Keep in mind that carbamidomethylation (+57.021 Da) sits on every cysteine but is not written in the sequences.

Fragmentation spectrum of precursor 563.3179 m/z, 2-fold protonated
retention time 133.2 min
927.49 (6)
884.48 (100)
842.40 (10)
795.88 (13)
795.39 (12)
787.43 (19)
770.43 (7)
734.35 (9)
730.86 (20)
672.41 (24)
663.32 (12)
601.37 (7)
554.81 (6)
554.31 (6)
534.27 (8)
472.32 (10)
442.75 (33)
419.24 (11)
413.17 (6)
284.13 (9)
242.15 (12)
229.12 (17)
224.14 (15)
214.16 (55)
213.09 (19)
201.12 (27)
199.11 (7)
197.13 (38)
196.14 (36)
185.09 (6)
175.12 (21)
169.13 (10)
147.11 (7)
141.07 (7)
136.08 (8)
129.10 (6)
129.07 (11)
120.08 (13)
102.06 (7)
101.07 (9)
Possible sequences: {"QLPDAQ(deam)LLAR": "99%"}
Modified residues: deamidation on Q6
Chemical formula: C49H84N14O16
Error: +2.0 ppm
Explained intensity: 54%
Cleavages seen: 6 of 9
Protein: Prostaglandin G/H synthase 1 (PTGS1, P23219)
Location: 169-178
Species: Homo sapiens
Neutral mass: 1124.621 Da
Ion assignments: {"101.07": "a1+", "175.12": "y1+", "185.09": "int(PD-CO)", "213.09": "int(PD)", "214.16": "a2+", "224.14": "b2-H2O+", "242.15": "b2+", "284.13": "int(PDA)", "413.17": "int(PDAQ(deam))", "442.75": "y8++", "472.32": "y4+", "554.31": "parent-H2O++", "554.81": "parent-H2O++ isotope", "601.37": "y5+", "672.41": "y6+", "787.43": "y7+", "884.48": "y8+"}

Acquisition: Sampled organism(s): Homo sapiens. Experimental condition: material: cells; extract: HLA class I bound peptides (immunoprecipitation); fraction: SCX fraction 1. Fragmentation method: HCD.